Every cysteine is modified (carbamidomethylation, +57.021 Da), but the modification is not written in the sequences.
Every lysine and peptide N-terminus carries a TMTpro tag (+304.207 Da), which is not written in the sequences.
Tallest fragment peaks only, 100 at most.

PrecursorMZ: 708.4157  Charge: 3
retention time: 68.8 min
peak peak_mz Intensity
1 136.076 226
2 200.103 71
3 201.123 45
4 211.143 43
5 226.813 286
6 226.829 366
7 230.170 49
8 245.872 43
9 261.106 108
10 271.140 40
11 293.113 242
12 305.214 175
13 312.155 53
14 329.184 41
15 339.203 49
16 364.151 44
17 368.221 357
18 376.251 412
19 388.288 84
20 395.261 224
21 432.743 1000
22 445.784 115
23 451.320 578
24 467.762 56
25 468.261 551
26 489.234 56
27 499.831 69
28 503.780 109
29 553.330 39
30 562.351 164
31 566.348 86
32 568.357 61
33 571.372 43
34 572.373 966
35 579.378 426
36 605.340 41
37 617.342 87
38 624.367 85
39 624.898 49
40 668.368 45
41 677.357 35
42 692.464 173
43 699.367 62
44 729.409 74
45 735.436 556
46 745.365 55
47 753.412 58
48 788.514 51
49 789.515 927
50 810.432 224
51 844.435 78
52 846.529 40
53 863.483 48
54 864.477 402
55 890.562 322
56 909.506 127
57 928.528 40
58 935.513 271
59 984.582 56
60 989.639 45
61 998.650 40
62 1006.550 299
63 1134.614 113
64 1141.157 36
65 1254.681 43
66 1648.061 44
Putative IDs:
1. APVYEAAQVTPLQK (almost certain, 99%)
Chemical formula: C85[13C]14H161N19[15N]4O27; Calculated monoisotopic mass: 2122.2283 Da; Mass error: -1.4 ppm; Precursor neutral mass: 2122.225 Da; Order not fixed by the main ion series: P2-V3
Ions assigned:
mz,ion
451.320,y1
579.378,y2
692.464,y3
789.515,y4
395.261,y4++
890.562,y5
445.784,y5++
989.639,y6
376.251,b1
572.373,b3
735.436,b4
864.477,b5
935.513,b6
1006.550,b7
1134.614,b8
562.351,y2-NH3
200.103,internal AQ
201.123,internal VT
211.143,internal PL
271.140,internal AAQ
293.113,internal YE
329.184,internal QVT
339.203,internal PLQ
364.151,internal YEA
489.234,internal PVYE
136.076,Imm-Y
305.214,intact tag

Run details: Enzymatic digestion was performed using trypsin. Instrument for these spectra: Orbitrap Fusion Lumos.